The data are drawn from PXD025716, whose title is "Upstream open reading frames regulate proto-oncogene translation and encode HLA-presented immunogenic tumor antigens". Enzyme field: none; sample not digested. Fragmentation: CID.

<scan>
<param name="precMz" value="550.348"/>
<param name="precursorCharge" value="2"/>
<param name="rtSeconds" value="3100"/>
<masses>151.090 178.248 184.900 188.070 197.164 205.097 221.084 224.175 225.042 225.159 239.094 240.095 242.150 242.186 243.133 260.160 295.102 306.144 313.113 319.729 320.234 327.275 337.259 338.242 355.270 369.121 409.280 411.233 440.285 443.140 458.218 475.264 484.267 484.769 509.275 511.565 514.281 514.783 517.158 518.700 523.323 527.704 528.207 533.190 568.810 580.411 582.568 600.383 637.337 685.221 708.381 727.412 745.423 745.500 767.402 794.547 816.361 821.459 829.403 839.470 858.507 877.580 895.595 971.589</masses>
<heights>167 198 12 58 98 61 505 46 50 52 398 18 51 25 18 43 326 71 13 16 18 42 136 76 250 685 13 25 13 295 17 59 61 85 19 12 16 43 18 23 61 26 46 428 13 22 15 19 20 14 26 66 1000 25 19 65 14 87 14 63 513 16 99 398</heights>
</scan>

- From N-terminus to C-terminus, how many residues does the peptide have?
  9 amino acid residues.

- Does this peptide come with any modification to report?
  No, none to report.

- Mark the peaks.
  205.10 -> y1+, 224.18 -> b2-H2O+, 225.16 -> b2-NH3+, 242.19 -> b2+, 306.14 -> y2+, 327.28 -> a3+, 337.26 -> b3-H2O+, 338.24 -> b3-NH3+, 355.27 -> b3+, 440.29 -> int(IPKT), 580.41 -> b5+, 727.41 -> y6-H2O+, 745.42 -> y6+, 794.55 -> b7+, 858.51 -> y7+, 877.58 -> b8-H2O+, 895.60 -> b8+, 971.59 -> y8+

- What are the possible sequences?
  KIIPKTLTW (99%)

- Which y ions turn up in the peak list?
  y1, y2, y6, y7 and y8.

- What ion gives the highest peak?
  The signal at m/z 745.423 corresponds to y6+, namely the last 6 residues (PKTLTW), charge 1+.